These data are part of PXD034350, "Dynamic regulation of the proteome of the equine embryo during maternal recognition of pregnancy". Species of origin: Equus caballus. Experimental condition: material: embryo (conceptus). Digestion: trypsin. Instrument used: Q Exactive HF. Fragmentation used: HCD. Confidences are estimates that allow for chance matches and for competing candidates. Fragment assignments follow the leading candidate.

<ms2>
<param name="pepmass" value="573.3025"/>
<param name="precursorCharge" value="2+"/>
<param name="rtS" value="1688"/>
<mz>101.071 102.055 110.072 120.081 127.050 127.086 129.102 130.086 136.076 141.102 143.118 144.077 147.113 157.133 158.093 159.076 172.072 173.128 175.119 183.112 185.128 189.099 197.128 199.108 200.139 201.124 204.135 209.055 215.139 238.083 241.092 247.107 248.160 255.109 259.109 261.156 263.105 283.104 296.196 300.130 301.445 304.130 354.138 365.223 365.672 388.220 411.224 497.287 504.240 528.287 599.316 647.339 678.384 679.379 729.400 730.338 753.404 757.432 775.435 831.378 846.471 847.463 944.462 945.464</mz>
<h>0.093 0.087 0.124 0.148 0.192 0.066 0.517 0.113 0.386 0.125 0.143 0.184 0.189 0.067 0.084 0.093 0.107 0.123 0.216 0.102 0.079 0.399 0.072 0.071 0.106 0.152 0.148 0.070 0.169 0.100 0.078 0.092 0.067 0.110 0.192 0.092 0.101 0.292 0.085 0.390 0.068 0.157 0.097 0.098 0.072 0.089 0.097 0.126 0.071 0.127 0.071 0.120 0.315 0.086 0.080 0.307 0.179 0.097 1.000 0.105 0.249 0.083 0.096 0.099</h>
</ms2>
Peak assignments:
* 147.113 = y1 +K
* 248.160 = y2 +T
* 411.224 = y3 +Y
* 678.384 = y6 +PGL
* 775.435 = y7 +P
* 388.220 = y7 2+
* 846.471 = y8 +A
* 172.072 = b1 +(+57.02)-N
* 300.130 = b2 +Q
* 129.102 = y1-H2O
* 130.086 = y1-NH3
* 757.432 = y7-H2O
* 283.104 = b2-NH3
* 354.138 = b3-NH3
* 144.077 = a1
* 101.071 = immonium Q
* 136.076 = immonium Y
Assignment: (+57.02)-NQAPPGLYTK
How sure: medium, 80%
Neutral mass: 1144.590 Da